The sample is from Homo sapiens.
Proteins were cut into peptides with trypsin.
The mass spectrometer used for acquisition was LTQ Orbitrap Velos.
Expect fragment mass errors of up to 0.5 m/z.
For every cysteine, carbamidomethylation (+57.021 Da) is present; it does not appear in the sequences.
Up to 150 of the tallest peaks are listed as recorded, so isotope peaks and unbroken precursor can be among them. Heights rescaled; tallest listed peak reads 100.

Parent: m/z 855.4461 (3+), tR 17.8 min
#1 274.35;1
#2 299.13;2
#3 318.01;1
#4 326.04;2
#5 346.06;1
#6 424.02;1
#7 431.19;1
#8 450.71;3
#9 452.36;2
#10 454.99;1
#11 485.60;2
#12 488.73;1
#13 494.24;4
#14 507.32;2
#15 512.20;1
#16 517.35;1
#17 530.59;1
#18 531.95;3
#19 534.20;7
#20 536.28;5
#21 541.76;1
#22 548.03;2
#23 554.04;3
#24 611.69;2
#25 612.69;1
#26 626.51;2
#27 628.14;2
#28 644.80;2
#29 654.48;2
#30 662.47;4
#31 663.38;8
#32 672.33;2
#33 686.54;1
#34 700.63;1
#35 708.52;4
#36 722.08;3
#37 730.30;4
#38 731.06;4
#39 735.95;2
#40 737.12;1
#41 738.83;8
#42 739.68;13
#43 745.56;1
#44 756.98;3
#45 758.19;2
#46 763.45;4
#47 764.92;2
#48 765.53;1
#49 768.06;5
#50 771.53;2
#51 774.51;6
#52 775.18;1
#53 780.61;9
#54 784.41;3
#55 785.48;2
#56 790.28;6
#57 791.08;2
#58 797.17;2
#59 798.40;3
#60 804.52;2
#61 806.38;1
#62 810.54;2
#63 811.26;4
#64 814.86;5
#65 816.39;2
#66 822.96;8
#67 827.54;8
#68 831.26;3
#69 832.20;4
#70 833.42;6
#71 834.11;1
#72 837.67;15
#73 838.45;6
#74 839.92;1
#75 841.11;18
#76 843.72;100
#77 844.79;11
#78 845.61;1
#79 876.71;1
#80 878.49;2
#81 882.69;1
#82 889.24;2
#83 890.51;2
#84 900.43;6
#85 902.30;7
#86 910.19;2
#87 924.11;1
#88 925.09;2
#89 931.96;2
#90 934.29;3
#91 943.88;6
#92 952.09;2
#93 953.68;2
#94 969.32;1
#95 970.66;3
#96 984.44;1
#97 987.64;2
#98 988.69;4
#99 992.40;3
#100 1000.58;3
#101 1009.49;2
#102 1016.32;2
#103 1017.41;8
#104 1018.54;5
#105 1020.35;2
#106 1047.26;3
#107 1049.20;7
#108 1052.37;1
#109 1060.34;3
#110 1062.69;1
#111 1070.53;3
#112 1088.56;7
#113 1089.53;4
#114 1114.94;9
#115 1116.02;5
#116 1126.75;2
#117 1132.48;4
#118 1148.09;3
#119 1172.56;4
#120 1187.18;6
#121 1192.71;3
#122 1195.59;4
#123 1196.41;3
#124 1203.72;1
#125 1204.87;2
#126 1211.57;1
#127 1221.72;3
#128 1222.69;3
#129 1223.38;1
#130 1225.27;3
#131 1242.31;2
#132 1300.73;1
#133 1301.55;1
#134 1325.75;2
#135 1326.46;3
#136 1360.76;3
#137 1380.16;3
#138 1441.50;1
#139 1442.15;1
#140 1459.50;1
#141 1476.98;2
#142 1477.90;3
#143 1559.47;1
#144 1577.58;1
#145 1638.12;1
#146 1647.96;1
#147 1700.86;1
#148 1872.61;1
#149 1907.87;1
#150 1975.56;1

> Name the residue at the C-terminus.
R, that is, arginine.

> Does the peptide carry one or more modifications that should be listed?
No modifications to list.

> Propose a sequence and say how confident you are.
#1 EVYRHFGKAPGTPHSHTKPYVR	secure

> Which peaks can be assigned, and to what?
534.20 y4, 763.45 y6 +TK, 900.43 y7 +H, 450.71 y7^2, 494.24 y8^2 +S, 1221.72 y10 +PH, 738.83 y13^2 +PGT, 774.51 y14^2 +A, 832.20 b6, 889.24 b7 +G, 1017.41 b8 +K, 1088.56 b9 +A, 952.09 b17^2, 1195.59 b21^2, 1070.53 b9-18, 780.61 b14-18^2, 1018.54 b8 iso1, 1089.53 b9 iso1, 1222.69 y10 iso1

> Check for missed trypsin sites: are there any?
Missed after R4 and K8; count 2.

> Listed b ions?
b6, b7, b8, b9, b17 and b21.

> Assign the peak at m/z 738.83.
Ion y13^2 is the peak at m/z 738.83: the last 13 residues (PGTPHSHTKPYVR), charge 2+.

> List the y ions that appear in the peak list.
y4, y6, y7, y8, y10, y13 and y14.